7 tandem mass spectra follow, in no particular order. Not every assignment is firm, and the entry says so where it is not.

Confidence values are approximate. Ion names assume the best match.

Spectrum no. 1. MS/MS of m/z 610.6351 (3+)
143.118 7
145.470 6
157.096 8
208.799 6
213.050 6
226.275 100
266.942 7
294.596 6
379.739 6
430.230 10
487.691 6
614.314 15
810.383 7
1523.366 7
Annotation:
* 157.096 = b2
* 430.230 = y4
* 614.314 = y6
Peptide call: VGADLM[Oxidation]LTGLNDPSPDAK
Estimated confidence: 60%

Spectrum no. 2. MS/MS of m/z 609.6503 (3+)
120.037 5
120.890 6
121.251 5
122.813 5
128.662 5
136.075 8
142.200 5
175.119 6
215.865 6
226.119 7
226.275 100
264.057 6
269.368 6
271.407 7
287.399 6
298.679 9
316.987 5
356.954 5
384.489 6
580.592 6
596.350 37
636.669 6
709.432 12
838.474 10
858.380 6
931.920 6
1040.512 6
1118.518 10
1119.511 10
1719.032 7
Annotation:
* 136.075 = immonium Y
* 175.119 = y1
* 298.679 = y5(2+)
* 596.350 = y5
* 709.432 = y6
* 838.474 = y7
* 858.380 = b7-18
* 1118.518 = b9
Peptide call: ESERPNYLELPQPVR
Estimated confidence: 90%
Error: -1.7 ppm; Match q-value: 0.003; Protein: Uncharacterized protein (CHLRE_10g424450v5, A8ICB0)

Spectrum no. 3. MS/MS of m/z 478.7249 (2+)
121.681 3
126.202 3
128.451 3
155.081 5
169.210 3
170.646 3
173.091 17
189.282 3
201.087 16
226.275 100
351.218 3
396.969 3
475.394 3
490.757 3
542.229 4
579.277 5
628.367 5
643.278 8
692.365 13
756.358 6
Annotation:
* 173.091 = a2
* 201.087 = b2
* 542.229 = y4
* 579.277 = y5-64
* 643.278 = y5
* 692.365 = y6-64
* 756.358 = y6
Peptide call: AELTTM[Oxidation]M[Oxidation]K
Estimated confidence: 90%
Error: -0.2 ppm; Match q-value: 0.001; Protein: Carbamoyl phosphate synthase arginine-specific large chain, chloroplastic (CHLRE_08g358580v5, A0A2K3DGA4)

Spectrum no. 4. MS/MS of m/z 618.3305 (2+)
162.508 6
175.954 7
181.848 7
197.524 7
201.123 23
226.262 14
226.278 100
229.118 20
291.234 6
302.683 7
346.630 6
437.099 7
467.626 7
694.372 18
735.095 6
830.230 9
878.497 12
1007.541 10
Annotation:
* 201.123 = a2
* 229.118 = b2
* 694.372 = y6
* 878.497 = y8
* 1007.541 = y9
Peptide call: VEEAISFIEAK
Estimated confidence: 90%
Error: +1.6 ppm; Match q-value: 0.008; Protein: pantothenate kinase (CHLRE_13g591400v5, A0A2K3D138)

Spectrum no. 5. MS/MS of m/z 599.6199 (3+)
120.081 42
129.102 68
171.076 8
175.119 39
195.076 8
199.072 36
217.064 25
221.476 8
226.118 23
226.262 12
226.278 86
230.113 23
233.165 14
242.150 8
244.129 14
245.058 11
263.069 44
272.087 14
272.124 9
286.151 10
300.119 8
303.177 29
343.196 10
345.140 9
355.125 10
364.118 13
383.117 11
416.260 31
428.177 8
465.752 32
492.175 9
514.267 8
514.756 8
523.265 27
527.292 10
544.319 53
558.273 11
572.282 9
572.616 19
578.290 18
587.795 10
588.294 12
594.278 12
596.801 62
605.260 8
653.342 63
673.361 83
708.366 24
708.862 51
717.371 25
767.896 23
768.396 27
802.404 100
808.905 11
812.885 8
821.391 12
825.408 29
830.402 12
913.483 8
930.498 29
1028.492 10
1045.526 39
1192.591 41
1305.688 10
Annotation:
* 120.081 = immonium F
* 175.119 = y1
* 199.072 = b2-64
* 230.113 = int. TQ
* 242.150 = int. QL
* 244.129 = int. DK
* 245.058 = b2-18
* 263.069 = b2
* 286.151 = y2-17
* 300.119 = b3-64
* 303.177 = y2
* 343.196 = int. TQL
* 345.140 = int. DTQ
* 364.118 = b3
* 416.260 = y3
* 428.177 = b4-64
* 465.752 = y7(2+)
* 492.175 = b4
* 514.756 = y8-17(2+)
* 523.265 = y8(2+)
* 527.292 = y4-17
* 544.319 = y4
* 578.290 = precursor-64(3+)
* 587.795 = y9-18(2+)
* 588.294 = y9-18(2+) iso1
* 596.801 = y9(2+)
* 605.260 = b5
* 653.342 = y10(2+)
* 673.361 = y5
* 708.366 = y11-18(2+)
* 708.862 = y11-17(2+)
* 717.371 = y11(2+)
* 767.896 = y12(2+)
* 768.396 = y12(2+) iso1
* 802.404 = y6
* 825.408 = y13(2+)
* 930.498 = y7
* 1028.492 = y8-17
* 1045.526 = y8
* 1192.591 = y9
* 1305.688 = y10
Peptide call: M[Oxidation]DTQLFDKEEQLQR
Estimated confidence: 99%
Error: -1.8 ppm; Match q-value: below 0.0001; Protein: Sigma 54 modulation/S30EA ribosomal protein C-terminal domain-containing protein (CHLRE_05g237450v5, A0A2K3DSW0)

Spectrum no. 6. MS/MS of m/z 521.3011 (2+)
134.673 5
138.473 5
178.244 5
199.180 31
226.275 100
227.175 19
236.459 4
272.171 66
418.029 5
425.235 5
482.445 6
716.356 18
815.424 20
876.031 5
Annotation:
* 199.180 = a2
* 227.175 = b2
* 272.171 = y2
* 716.356 = y6
* 815.424 = y7
Peptide call: LIVSIEDPR
Estimated confidence: 90%
Error: +1.0 ppm; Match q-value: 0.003; Protein: Uncharacterized protein (CHLRE_06g280650v5, A8J209)

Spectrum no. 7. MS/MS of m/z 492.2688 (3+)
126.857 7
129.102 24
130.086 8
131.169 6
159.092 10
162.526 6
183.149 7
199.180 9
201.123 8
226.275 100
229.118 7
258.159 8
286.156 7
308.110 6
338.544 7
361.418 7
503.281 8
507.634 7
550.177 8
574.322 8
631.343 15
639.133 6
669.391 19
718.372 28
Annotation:
* 129.102 = y1-18
* 130.086 = y1-17
* 159.092 = immonium W
* 258.159 = a2
* 286.156 = b2
* 503.281 = y4
* 574.322 = y5
* 631.343 = y6
* 718.372 = y7
Peptide call: WVASSLLSGADQIK
Estimated confidence: 90%
Error: +1.2 ppm; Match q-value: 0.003; Protein: Eukaryotic translation initiation factor 3 subunit 7 (CHLRE_05g242300v5, A0A2K3DSI2)

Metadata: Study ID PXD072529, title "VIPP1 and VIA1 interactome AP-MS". The study's record names Synechocystis sp. PCC 6803 and Chlamydomonas reinhardtii. Conditions of this sample: extract: co-immunoprecipitation eluate, in-gel trypsin digest. Digestion was done with trypsin. Fragmentation by HCD.